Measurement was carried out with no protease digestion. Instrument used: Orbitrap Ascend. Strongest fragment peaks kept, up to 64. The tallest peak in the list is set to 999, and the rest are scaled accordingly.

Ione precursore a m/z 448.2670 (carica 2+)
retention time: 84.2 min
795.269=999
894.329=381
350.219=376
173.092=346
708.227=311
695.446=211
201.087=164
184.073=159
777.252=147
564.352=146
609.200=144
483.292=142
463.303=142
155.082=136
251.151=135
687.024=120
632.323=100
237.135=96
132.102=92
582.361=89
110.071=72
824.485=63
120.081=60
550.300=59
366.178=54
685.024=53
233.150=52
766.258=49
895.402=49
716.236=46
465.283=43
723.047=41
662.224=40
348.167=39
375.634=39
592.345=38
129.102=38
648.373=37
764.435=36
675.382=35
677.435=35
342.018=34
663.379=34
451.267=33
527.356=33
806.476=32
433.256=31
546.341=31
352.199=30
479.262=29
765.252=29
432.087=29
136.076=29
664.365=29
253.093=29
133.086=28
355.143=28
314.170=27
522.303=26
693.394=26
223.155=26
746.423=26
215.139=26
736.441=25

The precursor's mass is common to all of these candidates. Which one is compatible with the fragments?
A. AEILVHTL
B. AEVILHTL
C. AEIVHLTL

C: AEIVHLTL.

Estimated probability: 98%
Marked peaks: y(1) at 132.102, y(2) at 233.150, y(4) at 483.292, y(5) at 582.361, y(6) at 695.446, y(7) at 824.485, b(2) at 201.087, b(3) at 314.170, b(5) at 550.300, b(6) at 663.379, b(7) at 764.435, y(2)-H2O at 215.139, y(4)-H2O at 465.283, y(5)-H2O at 564.352, y(6)-H2O at 677.435, y(7)-H2O at 806.476, b(7)-H2O at 746.423, a(2) at 173.092, a(5) at 522.303, a(7) at 736.441, int IVH at 350.219, int HLT at 352.199, int VHLT at 451.267, int IVHL at 463.303, int EIVH at 479.262, immonium H at 110.071